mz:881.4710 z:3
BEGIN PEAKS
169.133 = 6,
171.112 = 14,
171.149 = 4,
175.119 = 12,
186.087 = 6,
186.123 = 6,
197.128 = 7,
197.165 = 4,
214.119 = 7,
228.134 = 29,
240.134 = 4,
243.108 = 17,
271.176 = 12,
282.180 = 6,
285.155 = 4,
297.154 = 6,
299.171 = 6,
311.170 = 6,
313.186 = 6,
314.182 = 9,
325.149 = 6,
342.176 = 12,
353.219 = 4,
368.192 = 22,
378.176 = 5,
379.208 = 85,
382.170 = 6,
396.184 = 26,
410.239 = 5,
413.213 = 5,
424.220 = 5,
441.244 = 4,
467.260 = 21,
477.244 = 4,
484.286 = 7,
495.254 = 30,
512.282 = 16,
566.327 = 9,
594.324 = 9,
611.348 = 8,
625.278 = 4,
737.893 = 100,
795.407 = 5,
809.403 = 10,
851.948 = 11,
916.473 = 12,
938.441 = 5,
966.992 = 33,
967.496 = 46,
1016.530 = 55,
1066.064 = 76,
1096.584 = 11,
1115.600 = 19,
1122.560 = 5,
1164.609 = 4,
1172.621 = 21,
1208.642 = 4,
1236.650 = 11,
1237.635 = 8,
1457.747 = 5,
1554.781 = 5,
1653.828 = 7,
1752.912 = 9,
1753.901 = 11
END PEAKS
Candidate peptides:
  GLGANVIVTEVDPVRAIEAIMDGFR (prob. 0.55)
  GLGANVVITEVDPVRAIEAIMDGFR (prob. 0.45)
The order of two neighbouring residues is in doubt.
Measured neutral mass: 2641.391 Da
Peak annotations for the first candidate:
PV-CO internal 169.133
b2 171.112
y1 175.119
AN internal 186.087
NV-CO internal 186.123
PV internal 197.128
NV internal 214.119
b3 228.134
GAN internal 243.108
a4 271.176
ANV internal 285.155
b4 299.171
GANV internal 342.176
y3 379.208
b5-NH3 396.184
b5 413.213
a6 484.286
b6-NH3 495.254
b6 512.282
y5 625.278
y13^2 737.893
y14^2 795.407
y7 809.403
y8 938.441
y19^2 1066.064
y20^2 1115.600
y10 1122.560
y21^2 1172.621
y23^2 1236.650
y13-NH3 1457.747

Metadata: Conditions of this sample: organism: Trichodesmium; material: colonies of mixed morphology; setting: open ocean surface, subtropical Atlantic; extract: SDS protein extract, tryptic digest. Digestion enzyme: trypsin. MS instrument: Q Exactive HF.